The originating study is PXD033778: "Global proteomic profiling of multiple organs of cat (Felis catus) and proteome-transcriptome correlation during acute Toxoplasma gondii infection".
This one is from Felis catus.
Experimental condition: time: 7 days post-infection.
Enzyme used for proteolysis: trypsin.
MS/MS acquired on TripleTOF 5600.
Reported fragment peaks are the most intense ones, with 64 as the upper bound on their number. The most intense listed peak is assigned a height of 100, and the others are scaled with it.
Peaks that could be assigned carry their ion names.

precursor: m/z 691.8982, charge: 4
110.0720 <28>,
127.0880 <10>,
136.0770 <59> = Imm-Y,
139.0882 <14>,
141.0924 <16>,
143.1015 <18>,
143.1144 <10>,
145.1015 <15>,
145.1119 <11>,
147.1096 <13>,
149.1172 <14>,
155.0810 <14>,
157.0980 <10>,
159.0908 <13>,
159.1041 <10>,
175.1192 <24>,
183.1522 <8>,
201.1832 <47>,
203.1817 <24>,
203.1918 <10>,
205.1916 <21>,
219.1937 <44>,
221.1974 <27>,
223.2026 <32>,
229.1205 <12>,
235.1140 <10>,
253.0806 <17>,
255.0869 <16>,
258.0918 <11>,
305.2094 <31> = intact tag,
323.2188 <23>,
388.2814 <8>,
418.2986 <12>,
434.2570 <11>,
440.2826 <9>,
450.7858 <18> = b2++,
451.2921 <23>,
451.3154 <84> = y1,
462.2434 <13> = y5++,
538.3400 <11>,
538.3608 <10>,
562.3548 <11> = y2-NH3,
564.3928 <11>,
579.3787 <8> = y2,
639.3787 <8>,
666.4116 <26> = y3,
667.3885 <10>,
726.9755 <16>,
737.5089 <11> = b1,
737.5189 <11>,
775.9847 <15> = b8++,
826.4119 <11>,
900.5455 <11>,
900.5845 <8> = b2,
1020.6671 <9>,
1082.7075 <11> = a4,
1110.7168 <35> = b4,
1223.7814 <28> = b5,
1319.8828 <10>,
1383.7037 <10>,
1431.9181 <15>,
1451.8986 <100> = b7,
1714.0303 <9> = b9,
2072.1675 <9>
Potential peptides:
- [iTRAQ8plex]-K[iTRAQ8plex]YPLLIDVYAGPC[Carbamidomethyl]SQK[iTRAQ8plex] 0.99
Mods: an iTRAQ 8-plex tag on the N-terminus, an iTRAQ 8-plex tag on K1, carbamidomethylation on C13 and an iTRAQ 8-plex tag on K16
Elemental formula: C106[13C]21H206N29[15N]3O33S
Monoisotopic mass: 2763.5761 Da
Mass error: -4.5 ppm
Explained intensity: 39%
Source protein: Dipeptidyl peptidase 4 (DPP4, Q9N2I7)
Location: 538-553
Taxon: Felis catus
Measured neutral mass: 2763.564 Da
Residues whose order the peaks leave open: P3-L4, I6-D7, A10-G11, P12-C13